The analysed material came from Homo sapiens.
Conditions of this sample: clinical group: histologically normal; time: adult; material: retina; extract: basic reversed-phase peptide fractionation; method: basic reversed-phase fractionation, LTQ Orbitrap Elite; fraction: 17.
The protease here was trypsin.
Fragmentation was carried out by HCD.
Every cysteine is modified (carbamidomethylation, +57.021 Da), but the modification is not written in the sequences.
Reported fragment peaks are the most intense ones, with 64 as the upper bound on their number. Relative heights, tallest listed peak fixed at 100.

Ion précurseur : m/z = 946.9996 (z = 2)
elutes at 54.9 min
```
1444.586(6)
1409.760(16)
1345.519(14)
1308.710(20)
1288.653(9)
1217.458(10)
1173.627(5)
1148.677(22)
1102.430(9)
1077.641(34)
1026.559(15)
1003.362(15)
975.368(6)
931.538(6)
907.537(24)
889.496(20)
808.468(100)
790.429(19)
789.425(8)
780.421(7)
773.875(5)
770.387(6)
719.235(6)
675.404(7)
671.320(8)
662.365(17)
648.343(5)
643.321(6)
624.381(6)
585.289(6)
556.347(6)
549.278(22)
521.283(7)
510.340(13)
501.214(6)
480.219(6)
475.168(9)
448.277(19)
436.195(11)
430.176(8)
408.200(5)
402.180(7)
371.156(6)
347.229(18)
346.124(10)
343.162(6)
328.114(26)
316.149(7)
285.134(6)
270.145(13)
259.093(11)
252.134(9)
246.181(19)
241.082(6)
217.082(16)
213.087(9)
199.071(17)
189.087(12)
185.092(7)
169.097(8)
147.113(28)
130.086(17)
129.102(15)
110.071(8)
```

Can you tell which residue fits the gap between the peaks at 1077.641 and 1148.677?
The gap equals 71.036 and corresponds to alanine (A), which has a residue mass of 71.037.

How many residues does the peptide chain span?
Residues: 18.

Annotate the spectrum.
147.113: y1, 510.340: y4, 624.381: y5, 808.468: y7, 907.537: y8, 1077.641: y10, 1148.677: y11, 1308.710: y12, 1409.760: y13, 789.425: y15++, 316.149: b3, 585.289: b6, 129.102: y1-H2O, 130.086: y1-NH3, 780.421: y15-H2O++, 252.134: internal-PAT-H2O, 270.145: internal-PAT, 371.156: internal-SDPA, 402.180: internal-CAGL, 430.176: internal-PATC, 436.195: internal-PSNH, 501.214: internal-PATCA, 549.278: internal-PSNHL, 662.365: internal-PSNHLL, 110.071: H immonium

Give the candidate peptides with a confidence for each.
ISDPATCAGLVPSNHLLK
Confidence: secure, 99%
Also possible: none

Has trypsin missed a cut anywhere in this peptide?
No missed cleavages.